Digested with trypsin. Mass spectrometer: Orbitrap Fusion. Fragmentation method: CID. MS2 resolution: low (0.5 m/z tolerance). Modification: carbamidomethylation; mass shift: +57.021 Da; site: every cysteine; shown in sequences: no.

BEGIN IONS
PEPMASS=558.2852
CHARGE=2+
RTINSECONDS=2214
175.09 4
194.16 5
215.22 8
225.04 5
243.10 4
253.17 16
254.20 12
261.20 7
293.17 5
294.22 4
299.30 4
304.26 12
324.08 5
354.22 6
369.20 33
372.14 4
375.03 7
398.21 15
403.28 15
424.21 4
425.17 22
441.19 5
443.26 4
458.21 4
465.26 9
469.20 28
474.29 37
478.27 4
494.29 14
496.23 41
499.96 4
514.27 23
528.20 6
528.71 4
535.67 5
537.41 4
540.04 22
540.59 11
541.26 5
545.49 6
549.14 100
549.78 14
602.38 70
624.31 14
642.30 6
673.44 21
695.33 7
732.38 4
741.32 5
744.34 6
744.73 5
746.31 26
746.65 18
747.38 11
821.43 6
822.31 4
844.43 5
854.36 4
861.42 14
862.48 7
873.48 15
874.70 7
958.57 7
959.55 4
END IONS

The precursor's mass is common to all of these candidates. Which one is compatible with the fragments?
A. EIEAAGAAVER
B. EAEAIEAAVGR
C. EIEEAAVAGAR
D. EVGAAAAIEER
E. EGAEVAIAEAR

Answer: A (EIEAAGAAVER).

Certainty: secure
Interpreted peaks: 175.09: y1, 304.26: y2, 403.28: y3, 474.29: y4, 545.49: y5, 602.38: y6, 673.44: y7, 873.48: y9, 243.10: b2, 372.14: b3, 443.26: b4, 514.27: b5, 642.30: b7, 354.22: b3-H2O, 425.17: b4-H2O, 496.23: b5-H2O, 624.31: b7-H2O, 695.33: b8-H2O, 215.22: a2, 549.14: parent-H2O++